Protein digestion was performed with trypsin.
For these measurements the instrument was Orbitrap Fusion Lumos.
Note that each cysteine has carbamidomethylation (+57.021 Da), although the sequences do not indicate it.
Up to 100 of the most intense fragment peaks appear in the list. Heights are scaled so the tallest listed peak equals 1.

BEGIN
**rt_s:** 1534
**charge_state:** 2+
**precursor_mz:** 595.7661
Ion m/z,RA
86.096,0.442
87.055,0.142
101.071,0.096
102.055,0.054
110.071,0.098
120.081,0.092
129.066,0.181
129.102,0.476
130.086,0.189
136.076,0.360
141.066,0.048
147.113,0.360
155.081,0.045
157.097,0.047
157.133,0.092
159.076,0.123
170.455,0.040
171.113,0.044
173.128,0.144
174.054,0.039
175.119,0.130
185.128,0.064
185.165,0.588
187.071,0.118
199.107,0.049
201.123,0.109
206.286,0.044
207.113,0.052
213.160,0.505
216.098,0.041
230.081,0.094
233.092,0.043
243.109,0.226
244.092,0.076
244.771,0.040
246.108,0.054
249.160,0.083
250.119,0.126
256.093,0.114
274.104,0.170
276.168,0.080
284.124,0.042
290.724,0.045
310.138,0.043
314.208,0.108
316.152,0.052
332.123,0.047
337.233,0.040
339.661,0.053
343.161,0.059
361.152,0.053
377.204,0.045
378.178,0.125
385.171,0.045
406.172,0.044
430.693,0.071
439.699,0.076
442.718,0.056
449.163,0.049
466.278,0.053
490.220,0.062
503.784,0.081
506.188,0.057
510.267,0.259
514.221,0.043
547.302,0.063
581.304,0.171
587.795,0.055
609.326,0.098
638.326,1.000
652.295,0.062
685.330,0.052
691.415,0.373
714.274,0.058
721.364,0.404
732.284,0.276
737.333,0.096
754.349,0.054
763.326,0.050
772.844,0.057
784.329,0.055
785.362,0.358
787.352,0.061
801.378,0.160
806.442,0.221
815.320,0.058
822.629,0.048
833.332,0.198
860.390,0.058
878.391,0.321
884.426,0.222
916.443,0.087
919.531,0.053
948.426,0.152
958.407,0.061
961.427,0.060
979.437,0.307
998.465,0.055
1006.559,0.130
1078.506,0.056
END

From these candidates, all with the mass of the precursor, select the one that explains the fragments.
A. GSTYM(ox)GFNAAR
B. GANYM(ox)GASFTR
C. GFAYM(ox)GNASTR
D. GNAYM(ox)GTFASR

Select B (GANYM(ox)GASFTR). Matches among the b and y ions: 2 for A, 10 for B, 2 for C and 7 for D.

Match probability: 0.99
Labelled peaks: y(1) 175.12, y(2) 276.17, y(4) 510.27, y(5) 581.30, y(6) 638.33, y(7) 785.36, y(8) 948.43, b(2) 129.07, b(3) 243.11, b(4) 406.17, y(7)-CH4SO 721.36, y(8)-CH4SO 884.43, y(9)-CH4SO 998.47, a(2) 101.07, a(4) 378.18, internal GAS 216.10, imm. N 87.06, imm. F 120.08, imm. Y 136.08